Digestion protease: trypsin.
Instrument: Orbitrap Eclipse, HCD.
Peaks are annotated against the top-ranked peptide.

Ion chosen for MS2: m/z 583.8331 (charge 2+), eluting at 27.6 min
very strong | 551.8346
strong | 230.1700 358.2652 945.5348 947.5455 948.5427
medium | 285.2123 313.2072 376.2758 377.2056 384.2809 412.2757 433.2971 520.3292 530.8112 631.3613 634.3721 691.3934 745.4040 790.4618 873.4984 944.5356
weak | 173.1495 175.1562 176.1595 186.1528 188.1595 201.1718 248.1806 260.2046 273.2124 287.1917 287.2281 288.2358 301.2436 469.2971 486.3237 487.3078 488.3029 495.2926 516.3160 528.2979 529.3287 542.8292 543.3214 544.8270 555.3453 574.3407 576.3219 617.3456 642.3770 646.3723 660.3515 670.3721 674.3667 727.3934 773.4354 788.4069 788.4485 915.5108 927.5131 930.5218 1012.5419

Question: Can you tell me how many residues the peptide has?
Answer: Residue count: 7.

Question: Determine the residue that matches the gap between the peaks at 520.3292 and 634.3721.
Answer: A gap of 114.0429 fits asparagine (N), residue mass 114.0429.

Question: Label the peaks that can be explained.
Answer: intact tag (230.1700) | y1-18 (358.2652) | y1 (376.2758) | b1 (377.2056) | b2-64 (412.2757) | y2 (433.2971) | b3-64 (469.2971) | y3 (520.3292) | parent-64^2 (551.8346) | y4-17 (617.3456) | y4 (634.3721) | b5-64 (670.3721) | y5-17 (674.3667) | y5 (691.3934) | b6-64 (727.3934) | y6-17 (773.4354) | y6 (790.4618)

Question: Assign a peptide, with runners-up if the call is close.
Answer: (+229.16)-M(+15.99)VGNSGK(+229.16) 99%

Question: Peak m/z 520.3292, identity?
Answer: The ion y3 gives the peak at m/z 520.3292; it corresponds to the last 3 residues (SGK), charge 1+.

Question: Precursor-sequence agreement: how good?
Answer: Theoretical m/z 583.8338; mass error -1.2 ppm.